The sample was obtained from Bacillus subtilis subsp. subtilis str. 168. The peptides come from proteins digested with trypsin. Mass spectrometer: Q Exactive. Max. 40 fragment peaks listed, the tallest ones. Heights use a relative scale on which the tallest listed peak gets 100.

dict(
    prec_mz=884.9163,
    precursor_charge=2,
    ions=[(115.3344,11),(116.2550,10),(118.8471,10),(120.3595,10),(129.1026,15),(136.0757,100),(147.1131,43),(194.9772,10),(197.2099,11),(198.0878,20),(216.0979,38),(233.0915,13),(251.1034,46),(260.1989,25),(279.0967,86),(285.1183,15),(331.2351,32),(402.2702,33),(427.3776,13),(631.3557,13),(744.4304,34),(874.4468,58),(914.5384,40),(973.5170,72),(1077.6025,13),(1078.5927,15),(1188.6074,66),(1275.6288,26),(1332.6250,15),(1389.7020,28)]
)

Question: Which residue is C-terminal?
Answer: Lysine, symbol K.

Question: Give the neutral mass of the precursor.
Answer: It comes to 1767.818 Da, via (m/z − 1.00728) × 2.

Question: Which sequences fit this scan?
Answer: YDTGGSSQVDDELAALK
Est. probability: 99%

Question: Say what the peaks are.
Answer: y1-H2O 129.1026 | Y immonium 136.0757 | y1 147.1131 | internal SQ-H2O 198.0878 | internal SQ 216.0979 | a2 251.1034 | y2 260.1989 | b2 279.0967 | y3 331.2351 | y4 402.2702 | y8 874.4468 | y9 973.5170 | y11 1188.6074 | y12 1275.6288 | y14 1389.7020

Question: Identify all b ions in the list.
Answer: b2.